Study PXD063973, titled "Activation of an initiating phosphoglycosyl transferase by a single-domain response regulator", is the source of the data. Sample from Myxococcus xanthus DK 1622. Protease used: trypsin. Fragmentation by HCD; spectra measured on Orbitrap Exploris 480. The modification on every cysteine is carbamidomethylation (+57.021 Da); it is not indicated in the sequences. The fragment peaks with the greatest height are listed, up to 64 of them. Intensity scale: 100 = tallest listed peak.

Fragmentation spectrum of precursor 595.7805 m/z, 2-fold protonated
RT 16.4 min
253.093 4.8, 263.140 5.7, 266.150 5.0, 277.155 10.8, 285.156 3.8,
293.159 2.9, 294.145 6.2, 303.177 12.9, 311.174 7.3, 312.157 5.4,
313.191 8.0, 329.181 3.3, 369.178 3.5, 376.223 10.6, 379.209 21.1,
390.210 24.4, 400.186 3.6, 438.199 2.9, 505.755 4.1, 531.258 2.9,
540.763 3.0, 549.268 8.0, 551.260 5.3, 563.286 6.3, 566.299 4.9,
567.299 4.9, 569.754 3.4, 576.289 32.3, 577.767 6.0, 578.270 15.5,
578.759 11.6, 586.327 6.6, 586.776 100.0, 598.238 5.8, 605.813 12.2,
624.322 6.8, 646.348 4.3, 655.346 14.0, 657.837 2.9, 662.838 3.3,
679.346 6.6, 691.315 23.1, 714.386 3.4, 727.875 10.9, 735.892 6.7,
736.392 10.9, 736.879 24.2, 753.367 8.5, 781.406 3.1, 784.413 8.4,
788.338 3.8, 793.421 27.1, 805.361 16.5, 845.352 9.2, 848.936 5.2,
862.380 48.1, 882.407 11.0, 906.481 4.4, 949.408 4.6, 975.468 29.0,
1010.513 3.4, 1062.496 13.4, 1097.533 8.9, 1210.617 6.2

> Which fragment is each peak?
[(586.776, "precursor-H2O 2+"), (862.380, "y8"), (576.289, "y5"), (975.468, "y9"), (390.210, "y4"), (691.315, "y6"), (805.361, "y7"), (1062.496, "y10"), (303.177, "y3"), (845.352, "y8-NH3"), (311.174, "b3-H2O"), (312.157, "b3-NH3"), (285.156, "internal LGN"), (788.338, "y7-NH3"), (369.178, "b4-NH3"), (329.181, "b3")]

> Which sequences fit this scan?
QSLGNDWSGAR
Confidence: near certain
Also possible: none

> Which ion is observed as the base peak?
m/z 586.776 corresponds to precursor-H2O 2+, i.e. the whole peptide after loss of water.

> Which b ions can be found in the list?
b3.

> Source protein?
Lipoprotein (MXAN_6227, Q1CZ15), residues 85 to 95.

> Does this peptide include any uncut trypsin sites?
Missed sites: 0.